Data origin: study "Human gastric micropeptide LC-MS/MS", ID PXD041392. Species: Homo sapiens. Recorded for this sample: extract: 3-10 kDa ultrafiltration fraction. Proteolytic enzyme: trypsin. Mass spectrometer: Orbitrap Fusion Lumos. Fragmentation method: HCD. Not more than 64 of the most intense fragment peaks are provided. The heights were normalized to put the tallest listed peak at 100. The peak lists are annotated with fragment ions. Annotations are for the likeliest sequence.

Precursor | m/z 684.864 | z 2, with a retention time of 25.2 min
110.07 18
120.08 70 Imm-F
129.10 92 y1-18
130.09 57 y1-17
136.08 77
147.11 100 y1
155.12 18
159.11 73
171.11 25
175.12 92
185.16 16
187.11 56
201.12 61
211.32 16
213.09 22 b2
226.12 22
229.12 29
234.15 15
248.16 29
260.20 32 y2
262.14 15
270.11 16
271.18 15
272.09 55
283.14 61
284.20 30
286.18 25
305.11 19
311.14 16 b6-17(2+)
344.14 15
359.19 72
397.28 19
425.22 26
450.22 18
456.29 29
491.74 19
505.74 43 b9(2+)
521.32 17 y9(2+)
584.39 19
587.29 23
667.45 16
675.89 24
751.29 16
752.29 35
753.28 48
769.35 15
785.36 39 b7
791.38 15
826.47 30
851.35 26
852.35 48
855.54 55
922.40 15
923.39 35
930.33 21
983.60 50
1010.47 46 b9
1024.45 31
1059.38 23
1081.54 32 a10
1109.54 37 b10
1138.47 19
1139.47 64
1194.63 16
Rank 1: [Delta:H(2)C(2)]-ADDGRPFPQVIK
Confidence in the match: 0.65
Other contenders: none of these (prob. 0.35)